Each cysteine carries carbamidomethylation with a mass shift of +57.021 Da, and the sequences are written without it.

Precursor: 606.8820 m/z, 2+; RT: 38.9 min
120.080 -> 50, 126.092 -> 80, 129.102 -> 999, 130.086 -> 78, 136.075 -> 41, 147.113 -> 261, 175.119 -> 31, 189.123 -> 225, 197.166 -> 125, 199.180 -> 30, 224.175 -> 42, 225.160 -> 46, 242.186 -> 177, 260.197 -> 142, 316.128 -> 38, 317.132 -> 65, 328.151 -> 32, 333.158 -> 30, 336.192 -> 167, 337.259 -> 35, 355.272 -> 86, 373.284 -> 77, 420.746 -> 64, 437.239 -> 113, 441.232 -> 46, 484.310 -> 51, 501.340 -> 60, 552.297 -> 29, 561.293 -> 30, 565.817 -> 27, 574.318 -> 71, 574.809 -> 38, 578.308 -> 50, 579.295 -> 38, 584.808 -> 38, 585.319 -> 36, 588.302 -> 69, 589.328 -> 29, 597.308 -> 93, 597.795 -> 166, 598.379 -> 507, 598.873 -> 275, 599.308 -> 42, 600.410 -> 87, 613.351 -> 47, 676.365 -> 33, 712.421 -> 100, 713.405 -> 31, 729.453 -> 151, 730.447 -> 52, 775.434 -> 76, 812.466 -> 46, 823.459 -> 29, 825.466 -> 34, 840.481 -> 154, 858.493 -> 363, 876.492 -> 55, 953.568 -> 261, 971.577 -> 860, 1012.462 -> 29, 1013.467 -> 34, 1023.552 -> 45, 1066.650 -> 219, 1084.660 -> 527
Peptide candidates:
  KLLEEVQLLK (confident, 99%)
Formula: C56H101N13O16; Intensity explained: 62%; Bond coverage: 9 of 9; Neutral mass: 1211.749 Da
Fragment annotation:
129.10	y1-H2O
130.09	y1-NH3
147.11	y1
224.18	b2-H2O
225.16	b2-NH3
242.19	b2
260.20	y2
337.26	b3-H2O
355.27	b3
373.28	y3
420.75	b7++
484.31	b4
501.34	y4
600.41	y5
613.35	b5
712.42	b6
729.45	y6
823.46	b7-NH3
840.48	b7
858.49	y7
953.57	b8
971.58	y8
1066.65	b9
1084.66	y9

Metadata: Sample conditions: run type: standard. Fragment ions were generated by HCD. No biological sample was used; the peptides were synthesised.